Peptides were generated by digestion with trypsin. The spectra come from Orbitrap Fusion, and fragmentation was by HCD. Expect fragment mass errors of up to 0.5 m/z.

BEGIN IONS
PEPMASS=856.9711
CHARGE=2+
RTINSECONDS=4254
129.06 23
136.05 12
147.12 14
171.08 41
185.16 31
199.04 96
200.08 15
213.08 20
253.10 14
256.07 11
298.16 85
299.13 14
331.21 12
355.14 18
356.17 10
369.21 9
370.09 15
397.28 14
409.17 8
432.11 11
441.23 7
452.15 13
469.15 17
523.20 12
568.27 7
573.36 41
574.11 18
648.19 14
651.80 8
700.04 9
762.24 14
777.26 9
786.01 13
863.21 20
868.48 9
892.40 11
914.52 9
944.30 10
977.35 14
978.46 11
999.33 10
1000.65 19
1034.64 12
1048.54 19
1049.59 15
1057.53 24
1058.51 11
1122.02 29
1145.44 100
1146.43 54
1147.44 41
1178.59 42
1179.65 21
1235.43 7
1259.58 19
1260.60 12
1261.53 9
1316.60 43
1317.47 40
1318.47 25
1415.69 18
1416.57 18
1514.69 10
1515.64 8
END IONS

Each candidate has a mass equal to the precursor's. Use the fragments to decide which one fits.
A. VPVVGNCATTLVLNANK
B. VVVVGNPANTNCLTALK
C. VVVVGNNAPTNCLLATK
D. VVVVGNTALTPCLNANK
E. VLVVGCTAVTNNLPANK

Result: B, VVVVGNPANTNCLTALK. Matches among the b and y ions: 7 for A, 18 for B, 15 for C, 12 for D and 4 for E.

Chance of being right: 99%
Peak assignments:
| m/z | ion |
|---|---|
| 1145.44 | y11 |
| 199.04 | b2 |
| 298.16 | b3 |
| 1146.43 | y11 M+1 |
| 1316.60 | y13 |
| 171.08 | a2 |
| 573.36 | y11(2+) |
| 1317.47 | y13 M+1 |
| 129.06 | y1-18 |
| 1259.58 | y12 |
| 1048.54 | y10 |
| 1415.69 | y14 |
| 1416.57 | y14 M+1 |
| 1049.59 | y10 M+1 |
| 147.12 | y1 |
| 648.19 | y6 or b7-17 |
| 762.24 | y7 |
| 977.35 | y9 |
| 397.28 | b4 |
| 1260.60 | y12 M+1 |
| 331.21 | y3 |
| 432.11 | y4 or y8(2+) |
| 1514.69 | y15 |
| 369.21 | a4 |
| 1515.64 | y15 M+1 |
| 568.27 | b6 |